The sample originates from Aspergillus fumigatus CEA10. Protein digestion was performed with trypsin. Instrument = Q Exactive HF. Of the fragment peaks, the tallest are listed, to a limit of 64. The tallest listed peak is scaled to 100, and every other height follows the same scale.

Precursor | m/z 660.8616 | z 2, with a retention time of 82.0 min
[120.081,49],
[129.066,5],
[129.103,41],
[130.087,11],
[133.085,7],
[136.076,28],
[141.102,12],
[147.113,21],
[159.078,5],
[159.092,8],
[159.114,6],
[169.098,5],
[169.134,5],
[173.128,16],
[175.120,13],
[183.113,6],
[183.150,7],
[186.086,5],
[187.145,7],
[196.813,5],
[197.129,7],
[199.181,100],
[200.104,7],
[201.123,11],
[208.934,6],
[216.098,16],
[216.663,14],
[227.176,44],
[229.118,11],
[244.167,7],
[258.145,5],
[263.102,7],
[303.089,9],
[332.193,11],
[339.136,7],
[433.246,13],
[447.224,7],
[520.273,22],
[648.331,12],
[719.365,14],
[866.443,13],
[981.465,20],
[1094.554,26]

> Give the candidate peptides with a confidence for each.
IILDFAQSTGQK, probability 0.99

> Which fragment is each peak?
imm. F 120.081 | y1-H2O 129.103 | y1-NH3 130.087 | y1 147.113 | internal TG 159.078 | internal GQ 186.086 | a2 199.181 | internal AQ 200.104 | internal LD-CO 201.123 | internal QS 216.098 | b2 227.176 | internal LD 229.118 | y2-NH3 258.145 | internal DF 263.102 | y3 332.193 | y4 433.246 | internal LDFA 447.224 | y5 520.273 | y6 648.331 | y7 719.365 | y8 866.443 | y9 981.465 | y10 1094.554